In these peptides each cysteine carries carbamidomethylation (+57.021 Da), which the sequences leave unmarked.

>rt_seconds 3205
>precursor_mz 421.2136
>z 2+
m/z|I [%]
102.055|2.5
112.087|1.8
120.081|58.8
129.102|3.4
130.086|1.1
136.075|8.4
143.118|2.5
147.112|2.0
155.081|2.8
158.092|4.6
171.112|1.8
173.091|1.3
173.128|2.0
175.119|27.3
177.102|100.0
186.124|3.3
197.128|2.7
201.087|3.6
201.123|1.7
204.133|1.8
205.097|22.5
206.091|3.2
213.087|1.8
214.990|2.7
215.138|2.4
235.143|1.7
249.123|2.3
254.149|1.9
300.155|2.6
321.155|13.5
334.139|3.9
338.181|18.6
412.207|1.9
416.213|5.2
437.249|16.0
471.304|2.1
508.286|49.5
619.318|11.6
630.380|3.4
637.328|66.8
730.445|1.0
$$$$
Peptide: GFQ(deam)AVYR - 99%
Calculated monoisotopic mass: 840.4130 Da
Precursor error: -0.4 ppm
Cleavages seen: 5 of 6
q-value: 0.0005
Protein match: Deleted in malignant brain tumors 1 protein (Dmbt1, A0A2B4SUF2)
Position in protein: 502-508
Taxon: Stylophora pistillata
Ion assignments:
112.087	imm R-NH3
120.081	imm F
136.075	imm Y
143.118	internal-AV-CO
158.092	y1-NH3
171.112	internal-AV
173.091	internal-Q(deam)A-CO
175.119	y1
177.102	a2
201.087	internal-Q(deam)A
205.097	b2
300.155	internal-Q(deam)AV
321.155	y2-NH3
334.139	b3
338.181	y2
412.207	parent-H2O++
437.249	y3
508.286	y4
637.328	y5

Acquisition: Digestion of the proteins employed trypsin. Instrument = Q Exactive HF.